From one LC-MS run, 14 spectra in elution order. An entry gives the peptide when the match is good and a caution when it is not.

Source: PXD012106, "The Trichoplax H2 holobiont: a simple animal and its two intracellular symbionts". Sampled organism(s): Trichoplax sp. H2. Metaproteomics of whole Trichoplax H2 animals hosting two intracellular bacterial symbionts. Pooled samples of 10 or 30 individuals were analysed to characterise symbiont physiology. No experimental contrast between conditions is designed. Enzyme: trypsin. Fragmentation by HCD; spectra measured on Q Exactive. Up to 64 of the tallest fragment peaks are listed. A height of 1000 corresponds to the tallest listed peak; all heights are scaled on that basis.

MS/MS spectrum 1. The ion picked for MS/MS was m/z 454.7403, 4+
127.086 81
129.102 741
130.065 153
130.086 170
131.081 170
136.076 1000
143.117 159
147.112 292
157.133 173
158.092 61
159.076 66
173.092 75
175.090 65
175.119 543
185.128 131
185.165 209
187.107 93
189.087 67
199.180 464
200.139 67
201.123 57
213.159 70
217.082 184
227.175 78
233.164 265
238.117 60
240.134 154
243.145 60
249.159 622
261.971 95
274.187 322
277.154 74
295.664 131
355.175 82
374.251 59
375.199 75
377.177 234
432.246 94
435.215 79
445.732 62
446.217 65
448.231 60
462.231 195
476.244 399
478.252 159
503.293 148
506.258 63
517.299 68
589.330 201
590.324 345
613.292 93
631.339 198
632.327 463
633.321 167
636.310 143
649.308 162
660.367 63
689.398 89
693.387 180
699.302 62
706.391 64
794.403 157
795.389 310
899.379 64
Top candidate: LLAEKYEYDVSEARK at M+2, probability 0.90
Annotated peaks: 129.102 is y1-18; 130.086 is y1-17; 136.076 is Y immonium; 147.112 is y1; 199.180 is a2; 227.175 is b2; 243.145 is y4-18(2+); 295.664 is y5(2+); 374.251 is y3; 503.293 is y4; 590.324 is y5; 689.398 is y6

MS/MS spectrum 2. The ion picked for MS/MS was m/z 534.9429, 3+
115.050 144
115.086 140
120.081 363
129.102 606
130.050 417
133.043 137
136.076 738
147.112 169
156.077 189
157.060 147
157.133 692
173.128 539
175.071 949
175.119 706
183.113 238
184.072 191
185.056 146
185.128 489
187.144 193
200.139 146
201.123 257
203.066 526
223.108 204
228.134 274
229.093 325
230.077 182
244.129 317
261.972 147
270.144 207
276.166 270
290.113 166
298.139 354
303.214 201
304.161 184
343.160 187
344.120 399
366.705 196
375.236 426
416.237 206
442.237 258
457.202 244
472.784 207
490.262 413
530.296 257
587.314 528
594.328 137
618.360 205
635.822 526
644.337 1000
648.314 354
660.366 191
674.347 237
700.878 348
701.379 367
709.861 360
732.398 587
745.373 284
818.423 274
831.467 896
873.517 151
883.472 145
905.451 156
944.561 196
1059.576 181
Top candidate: IAAC(cam)N(deam)AEVIKVEER, probability 0.55
Annotated peaks: 133.043 is C(cam) immonium; 157.133 is a2; 175.119 is y1; 185.128 is b2; 304.161 is y2; 660.366 is y5; 709.861 is y12(2+); 745.373 is y13(2+)

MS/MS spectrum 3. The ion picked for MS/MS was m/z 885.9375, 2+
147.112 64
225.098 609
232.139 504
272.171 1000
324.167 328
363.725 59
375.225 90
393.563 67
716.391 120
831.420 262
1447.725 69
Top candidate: SHVM(ox)EIQVN(deam)GGNIVEK, probability 0.75
Annotated peaks: 147.112 is y1; 225.098 is b2; 324.167 is b3; 375.225 is y3; 716.391 is y7; 831.420 is y8; 1447.725 is y13

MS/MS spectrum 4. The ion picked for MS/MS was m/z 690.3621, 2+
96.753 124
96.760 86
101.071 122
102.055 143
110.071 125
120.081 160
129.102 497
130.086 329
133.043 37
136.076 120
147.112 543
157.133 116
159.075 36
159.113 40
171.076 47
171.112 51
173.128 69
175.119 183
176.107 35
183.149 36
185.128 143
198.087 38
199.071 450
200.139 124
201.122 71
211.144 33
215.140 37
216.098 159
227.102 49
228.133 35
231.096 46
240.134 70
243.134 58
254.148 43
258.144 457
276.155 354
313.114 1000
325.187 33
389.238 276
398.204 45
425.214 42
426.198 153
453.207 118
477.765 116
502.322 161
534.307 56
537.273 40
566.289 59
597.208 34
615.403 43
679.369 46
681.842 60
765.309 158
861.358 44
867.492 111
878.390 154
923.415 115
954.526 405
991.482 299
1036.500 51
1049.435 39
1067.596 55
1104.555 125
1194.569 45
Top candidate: TNN(-nh3)LSDHIIIEK, probability 0.70
Annotated peaks: 102.055 is E immonium; 110.071 is H immonium; 129.102 is y1-18; 130.086 is y1-17; 147.112 is y1; 173.128 is int(LS-28); 198.087 is b2-18; 199.071 is b2-17; 201.122 is int(LS); 215.140 is int(IE-28); 216.098 is b2; 243.134 is int(IE); 258.144 is y2-18; 276.155 is y2; 313.114 is b3; 389.238 is y3; 398.204 is a4; 426.198 is b4; 453.207 is int(LSDH); 477.765 is y8(2+); 502.322 is y4; 534.307 is y9(2+); 615.403 is y5; 681.842 is parent-17(2+); 765.309 is b7; 867.492 is y7; 954.526 is y8; 991.482 is b9

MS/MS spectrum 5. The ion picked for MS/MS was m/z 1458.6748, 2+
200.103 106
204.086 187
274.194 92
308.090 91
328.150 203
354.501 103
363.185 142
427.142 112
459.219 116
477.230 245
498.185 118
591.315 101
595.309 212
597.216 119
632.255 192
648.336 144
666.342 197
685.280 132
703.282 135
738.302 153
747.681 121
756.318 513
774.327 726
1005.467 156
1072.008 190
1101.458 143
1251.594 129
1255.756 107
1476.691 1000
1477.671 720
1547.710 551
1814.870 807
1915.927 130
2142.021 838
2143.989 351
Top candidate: STAQEDAAPETPAVAPEASSNSDVLNSEK at M+1, probability 0.90
Annotated peaks: 200.103 is int(AQ); 328.150 is int(PET); 363.185 is y3; 459.219 is y4-18; 477.230 is y4; 595.309 is int(PETPAV); 632.255 is b6; 685.280 is b7-18; 703.282 is b7; 756.318 is b8-18; 774.327 is b8; 1005.467 is y9; 1101.458 is b11; 1476.691 is y14; 1547.710 is y15; 1814.870 is y18; 1915.927 is y19; 2142.021 is y21

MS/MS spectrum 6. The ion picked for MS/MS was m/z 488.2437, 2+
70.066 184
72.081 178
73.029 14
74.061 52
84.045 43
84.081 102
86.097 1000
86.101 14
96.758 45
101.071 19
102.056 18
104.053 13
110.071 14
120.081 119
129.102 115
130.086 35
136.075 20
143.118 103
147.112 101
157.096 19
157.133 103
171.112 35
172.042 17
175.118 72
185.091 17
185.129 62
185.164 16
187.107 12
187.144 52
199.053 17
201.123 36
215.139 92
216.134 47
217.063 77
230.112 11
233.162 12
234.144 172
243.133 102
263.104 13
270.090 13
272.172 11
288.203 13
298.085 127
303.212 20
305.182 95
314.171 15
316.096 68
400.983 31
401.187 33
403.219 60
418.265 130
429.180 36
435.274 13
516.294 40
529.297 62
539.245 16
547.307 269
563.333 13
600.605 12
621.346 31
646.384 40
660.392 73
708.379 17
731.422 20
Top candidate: C(pyrocam)TALELASK, probability 0.75
Annotated peaks: 74.061 is T immonium; 84.045 is E-18 immonium; 84.081 is K-17 immonium; 86.097 is L/I immonium; 102.056 is E immonium; 129.102 is y1-18; 130.086 is y1-17; 147.112 is y1; 157.133 is int(AL-28); 185.129 is int(AL); 201.123 is y4-17(2+); 215.139 is int(LE-28); 216.134 is y2-18; 217.063 is a2; 234.144 is y2; 243.133 is int(LE); 298.085 is b3-18; 305.182 is y3; 314.171 is int(ALE); 316.096 is b3; 401.187 is a4; 418.265 is y4; 429.180 is b4; 529.297 is y5-18; 547.307 is y5; 660.392 is y6; 731.422 is y7

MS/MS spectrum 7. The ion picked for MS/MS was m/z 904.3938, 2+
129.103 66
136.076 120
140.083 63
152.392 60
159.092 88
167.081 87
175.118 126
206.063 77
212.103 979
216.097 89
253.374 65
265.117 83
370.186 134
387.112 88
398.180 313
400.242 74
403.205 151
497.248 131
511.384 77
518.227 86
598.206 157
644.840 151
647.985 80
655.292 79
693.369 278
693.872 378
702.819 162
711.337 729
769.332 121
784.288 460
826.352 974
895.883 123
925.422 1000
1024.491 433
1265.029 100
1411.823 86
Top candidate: C(pyrocam)GWPNWVVGNHDNNR, probability 0.70
Annotated peaks: 159.092 is W immonium; 175.118 is y1; 212.103 is int(PN); 387.112 is b3; 398.180 is int(WPN); 403.205 is y3; 497.248 is int(PNWV); 518.227 is y4; 598.206 is b5; 655.292 is y5; 702.819 is y12-17(2+); 711.337 is y12(2+); 769.332 is y6; 784.288 is b6; 826.352 is y7; 895.883 is parent-17(2+); 925.422 is y8; 1024.491 is y9

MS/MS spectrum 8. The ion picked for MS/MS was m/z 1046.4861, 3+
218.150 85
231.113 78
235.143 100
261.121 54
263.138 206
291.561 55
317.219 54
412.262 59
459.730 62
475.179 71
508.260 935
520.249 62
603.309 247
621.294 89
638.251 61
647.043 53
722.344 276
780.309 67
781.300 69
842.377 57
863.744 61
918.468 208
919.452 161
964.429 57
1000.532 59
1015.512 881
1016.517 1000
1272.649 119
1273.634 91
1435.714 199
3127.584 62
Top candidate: VYLGGSTTDSPYVDYC(cam)GGNLPPVTTSSGNR at M+3, probability 0.55
Annotated peaks: 235.143 is a2; 261.121 is int(PY); 263.138 is b2; 459.730 is y9(2+); 508.260 is y10(2+); 520.249 is y5; 621.294 is y6; 722.344 is y7; 918.468 is y9; 1015.512 is y10; 1016.517 is y10 13C

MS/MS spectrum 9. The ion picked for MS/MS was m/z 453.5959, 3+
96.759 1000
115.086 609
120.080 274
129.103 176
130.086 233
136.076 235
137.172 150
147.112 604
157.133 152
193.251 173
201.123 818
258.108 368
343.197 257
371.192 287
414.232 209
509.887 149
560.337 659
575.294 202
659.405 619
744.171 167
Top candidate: AADIQSLVSNLVK at M+1, probability 0.90
Annotated peaks: 115.086 is a2; 129.103 is y1-18; 130.086 is y1-17; 147.112 is y1; 201.123 is int(SL); 258.108 is b3; 343.197 is a4; 371.192 is b4; 414.232 is int(LVSN); 560.337 is y5; 659.405 is y6

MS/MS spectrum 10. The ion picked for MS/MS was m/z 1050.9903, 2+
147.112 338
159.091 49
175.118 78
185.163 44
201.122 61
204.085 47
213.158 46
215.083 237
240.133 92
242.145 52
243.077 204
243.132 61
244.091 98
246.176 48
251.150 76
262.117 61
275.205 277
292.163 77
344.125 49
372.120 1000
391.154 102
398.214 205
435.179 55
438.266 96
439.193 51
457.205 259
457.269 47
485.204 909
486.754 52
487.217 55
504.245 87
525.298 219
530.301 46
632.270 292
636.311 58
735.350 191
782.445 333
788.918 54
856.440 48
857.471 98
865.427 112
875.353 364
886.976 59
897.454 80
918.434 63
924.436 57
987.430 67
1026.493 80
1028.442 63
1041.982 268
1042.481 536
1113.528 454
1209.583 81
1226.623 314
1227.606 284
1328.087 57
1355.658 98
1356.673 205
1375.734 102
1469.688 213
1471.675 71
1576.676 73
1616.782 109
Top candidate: C(pyrocam)VELFNELSEDKESYKK, probability 0.75
Annotated peaks: 147.112 is y1; 201.122 is int(LS); 215.083 is a2; 243.077 is b2; 243.132 is int(EL); 244.091 is int(NE); 262.117 is int(FN); 275.205 is y2; 292.163 is int(YK); 344.125 is a3; 372.120 is b3; 438.266 is y3; 457.205 is a4; 485.204 is b4; 504.245 is int(ELFN); 525.298 is y4; 632.270 is b5; 735.350 is y12(2+); 782.445 is y6; 865.427 is y14(2+); 875.353 is b7; 897.454 is y7; 1026.493 is y8; 1041.982 is parent-18(2+); 1042.481 is parent-17(2+); 1113.528 is y9; 1209.583 is y10-17; 1226.623 is y10; 1355.658 is y11; 1469.688 is y12; 1576.676 is b13; 1616.782 is y13

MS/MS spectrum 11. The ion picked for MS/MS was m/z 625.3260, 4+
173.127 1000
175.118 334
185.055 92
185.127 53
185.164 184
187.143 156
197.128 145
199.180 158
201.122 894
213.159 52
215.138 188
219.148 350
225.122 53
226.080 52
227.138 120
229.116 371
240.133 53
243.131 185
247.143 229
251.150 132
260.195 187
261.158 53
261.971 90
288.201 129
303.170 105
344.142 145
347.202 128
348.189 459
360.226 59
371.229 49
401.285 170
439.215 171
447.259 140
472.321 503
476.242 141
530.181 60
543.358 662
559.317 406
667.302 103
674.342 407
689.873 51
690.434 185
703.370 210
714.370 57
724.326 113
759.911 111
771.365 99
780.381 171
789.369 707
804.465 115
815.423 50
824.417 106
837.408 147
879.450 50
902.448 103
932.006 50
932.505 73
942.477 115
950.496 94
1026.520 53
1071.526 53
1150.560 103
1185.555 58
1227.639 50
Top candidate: SLFVLAIESHELGAELDDGNQIK, probability 0.40
Annotated peaks: 173.127 is a2; 201.122 is b2; 260.195 is y2; 344.142 is int(LDD); 348.189 is b3; 360.226 is int(LFV); 371.229 is y3-17; 447.259 is b4; 559.317 is y5; 674.342 is y6; 689.873 is b13-18(2+); 771.365 is y7-18; 789.369 is y7; 902.448 is y8

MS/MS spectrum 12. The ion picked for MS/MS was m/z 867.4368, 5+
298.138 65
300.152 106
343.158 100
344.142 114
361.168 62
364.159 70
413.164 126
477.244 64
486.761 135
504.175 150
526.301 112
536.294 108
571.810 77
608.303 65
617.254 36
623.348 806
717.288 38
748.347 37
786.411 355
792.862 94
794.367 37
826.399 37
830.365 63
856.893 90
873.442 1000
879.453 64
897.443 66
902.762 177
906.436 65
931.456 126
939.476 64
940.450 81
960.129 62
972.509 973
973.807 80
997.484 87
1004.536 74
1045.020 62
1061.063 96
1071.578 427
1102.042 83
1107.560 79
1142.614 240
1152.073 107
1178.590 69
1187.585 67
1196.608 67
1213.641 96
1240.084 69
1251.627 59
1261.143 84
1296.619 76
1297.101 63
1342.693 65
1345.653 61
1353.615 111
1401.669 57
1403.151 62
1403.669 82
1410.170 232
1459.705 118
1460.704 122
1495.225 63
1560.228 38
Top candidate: IDDC(cam)INVSGHLTSTAQVESALIEHDLVAEAAVVSYPHEIK at M+2, probability 0.99
Annotated peaks: 300.152 is int(VAE); 343.158 is int(AEAA); 344.142 is b3; 361.168 is int(TSTA); 364.159 is int(PHE); 477.244 is int(PHEI); 486.761 is y8(2+); 504.175 is b4; 526.301 is y4; 536.294 is y9(2+); 571.810 is y10(2+); 617.254 is b5; 623.348 is y5; 748.347 is b14-18(2+); 786.411 is y6; 792.862 is b15(2+); 830.365 is b7; 856.893 is b16(2+); 873.442 is y7; 902.762 is b25(3+); 906.436 is b17(2+); 939.476 is y17(2+); 940.450 is b26(3+); 972.509 is y8; 1071.578 is y9; 1142.614 is y10; 1213.641 is y11; 1251.627 is y23-18(2+); 1342.693 is y12; 1353.615 is b25(2+); 1401.669 is b26-17(2+); 1410.170 is b26(2+); 1459.705 is b27(2+); 1495.225 is b28(2+)

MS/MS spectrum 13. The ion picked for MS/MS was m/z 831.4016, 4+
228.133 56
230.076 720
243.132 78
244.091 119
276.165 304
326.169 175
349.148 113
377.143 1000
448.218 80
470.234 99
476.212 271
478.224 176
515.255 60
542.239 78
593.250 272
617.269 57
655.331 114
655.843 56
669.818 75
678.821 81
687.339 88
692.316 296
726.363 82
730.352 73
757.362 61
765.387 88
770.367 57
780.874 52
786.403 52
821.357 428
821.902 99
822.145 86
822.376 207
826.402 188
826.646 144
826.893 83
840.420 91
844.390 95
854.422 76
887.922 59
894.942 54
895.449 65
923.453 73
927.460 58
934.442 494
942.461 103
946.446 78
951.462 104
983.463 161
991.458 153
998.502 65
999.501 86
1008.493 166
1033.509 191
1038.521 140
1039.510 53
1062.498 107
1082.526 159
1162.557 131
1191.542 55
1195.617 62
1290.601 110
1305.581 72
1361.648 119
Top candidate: ELKLDEFITHTMSLENINEAFNLM(ox)HEGK at M+3, probability 0.45 / ELKLDEFITHTMSLEN(deam)INEAFNLM(ox)HEGK at M+2, probability 0.35 / ELKLDEFITHTMSLENIN(deam)EAFNLM(ox)HEGK at M+2, probability 0.05
A deamidated peptide is hard to tell from a heavier isotope of the unmodified one.
Annotated peaks under the best match: 243.132 is b2; 470.234 is y4; 617.269 is y5; 730.352 is y6; 822.376 is y14-18(2+); 826.402 is parent-17(4+); 826.646 is parent-17(4+) 13C; 826.893 is parent-17(4+) 13C2; 844.390 is y7; 887.922 is y15(2+); 927.460 is y8-64; 942.461 is b16-18(2+); 951.462 is b16(2+); 991.458 is y8; 998.502 is y9-64; 999.501 is b17-17(2+); 1062.498 is y9; 1191.542 is y10; 1305.581 is y11

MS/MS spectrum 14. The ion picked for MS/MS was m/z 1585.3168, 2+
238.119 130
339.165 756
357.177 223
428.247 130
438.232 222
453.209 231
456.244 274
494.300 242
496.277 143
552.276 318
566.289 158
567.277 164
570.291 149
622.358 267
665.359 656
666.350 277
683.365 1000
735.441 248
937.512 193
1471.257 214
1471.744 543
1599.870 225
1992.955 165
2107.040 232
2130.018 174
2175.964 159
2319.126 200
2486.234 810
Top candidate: INPTGTVPALVDDEFSLFESVAMIQYLAK at M+1, probability 0.90
Annotated peaks: 357.177 is int(PTGT); 456.244 is int(PTGTV); 494.300 is y4; 496.277 is int(PALVD); 566.289 is b6-18; 567.277 is b6-17; 622.358 is y5; 665.359 is b7-18; 666.350 is b7-17; 683.365 is b7; 735.441 is y6; 937.512 is y8; 1471.257 is y27(2+); 1599.870 is y14; 2486.234 is y22